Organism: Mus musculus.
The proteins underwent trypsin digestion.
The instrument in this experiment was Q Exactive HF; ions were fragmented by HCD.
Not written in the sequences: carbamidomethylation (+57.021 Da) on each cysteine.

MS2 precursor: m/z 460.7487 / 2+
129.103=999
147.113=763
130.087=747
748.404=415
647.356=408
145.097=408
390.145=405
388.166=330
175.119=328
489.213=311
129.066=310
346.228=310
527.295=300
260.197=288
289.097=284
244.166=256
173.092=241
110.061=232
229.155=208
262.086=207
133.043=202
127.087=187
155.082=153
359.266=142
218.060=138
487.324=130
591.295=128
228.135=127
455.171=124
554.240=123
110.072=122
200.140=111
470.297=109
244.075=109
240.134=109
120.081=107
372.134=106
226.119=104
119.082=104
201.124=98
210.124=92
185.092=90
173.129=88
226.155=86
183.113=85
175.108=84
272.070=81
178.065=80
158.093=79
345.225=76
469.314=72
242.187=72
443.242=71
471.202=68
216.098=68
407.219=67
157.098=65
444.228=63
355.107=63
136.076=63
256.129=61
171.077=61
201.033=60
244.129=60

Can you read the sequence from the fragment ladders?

The precursor m/z of 460.7487 at charge 2+ translates to a neutral mass of 919.483 Da.

For the y series, read from the C-terminus and start from water plus a proton (19.018):
y1 147.113: +128.095 = K
y2 260.197: +113.084 = L/I
y3 359.266: +99.069 = V
y4 487.324: +128.058 = Q
y5 647.356: +160.032 = C(+57.02)
y6 748.404: +101.048 = T
From the last y ion to the whole peptide (MH+): 172.09 = maybe A + T; order not shown

From these steps alone: <gap 172.09>TCQVLK. Each L may be isoleucine.

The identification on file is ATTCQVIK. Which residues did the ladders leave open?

AT accounts for the 172.09 gap (calc. 172.085).
Calculated mass 919.480 Da; observed 919.483 Da.

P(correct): 99%
Peak assignments:
ion	m/z
y1-18	129.10
y1-17	130.09
imm. C(cam)	133.04
a2	145.10
y1	147.11
b2-18	155.08
b2	173.09
y2-18	242.19
y4^2	244.17
b3-18	256.13
y2	260.20
y3	359.27
internal TCQ-18	372.13
internal CQV	388.17
internal TCQ	390.15
y4-18	469.31
y4-17	470.30
y4	487.32
internal TCQV	489.21
y5	647.36
y6	748.40